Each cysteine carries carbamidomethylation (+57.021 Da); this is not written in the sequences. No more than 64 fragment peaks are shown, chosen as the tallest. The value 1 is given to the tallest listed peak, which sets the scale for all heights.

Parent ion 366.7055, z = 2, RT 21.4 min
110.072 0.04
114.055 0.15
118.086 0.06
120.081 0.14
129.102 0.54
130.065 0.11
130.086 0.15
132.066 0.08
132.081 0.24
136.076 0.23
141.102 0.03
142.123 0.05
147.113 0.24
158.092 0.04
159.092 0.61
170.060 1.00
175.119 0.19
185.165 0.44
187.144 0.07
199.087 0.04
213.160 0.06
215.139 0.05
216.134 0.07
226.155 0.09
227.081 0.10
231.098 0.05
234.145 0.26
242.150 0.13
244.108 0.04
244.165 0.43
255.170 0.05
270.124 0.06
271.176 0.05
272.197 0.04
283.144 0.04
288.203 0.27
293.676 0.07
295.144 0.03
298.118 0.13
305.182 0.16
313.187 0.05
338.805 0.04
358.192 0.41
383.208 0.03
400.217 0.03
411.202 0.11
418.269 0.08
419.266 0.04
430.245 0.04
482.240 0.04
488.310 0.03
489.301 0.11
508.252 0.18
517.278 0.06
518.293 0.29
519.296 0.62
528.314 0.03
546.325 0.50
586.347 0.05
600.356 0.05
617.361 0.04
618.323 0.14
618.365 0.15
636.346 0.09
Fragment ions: y1 = 147.113 | y2 = 234.145 | y3 = 305.182 | y4 = 418.269 | y5 = 489.301 | y6 = 546.325 | b2 = 244.108 | y1-H2O = 129.102 | y1-NH3 = 130.086 | y2-H2O = 216.134 | y6-H2O = 528.314 | p-NH3 2+ = 358.192 | int. GAL = 242.150 | int. GALA = 313.187 | imm. W = 159.092
Best candidate: WGALASK
P(correct): 99%
Elemental formula: C34H53N9O9
Monoisotopic mass: 731.3966 Da
Share of listed intensity explained: 34%
Bond coverage: 6 of 6
Order taken from the database: none

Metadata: The protein sample was treated with trypsin for digestion. The experiment used Q Exactive HF-X as its mass spectrometer.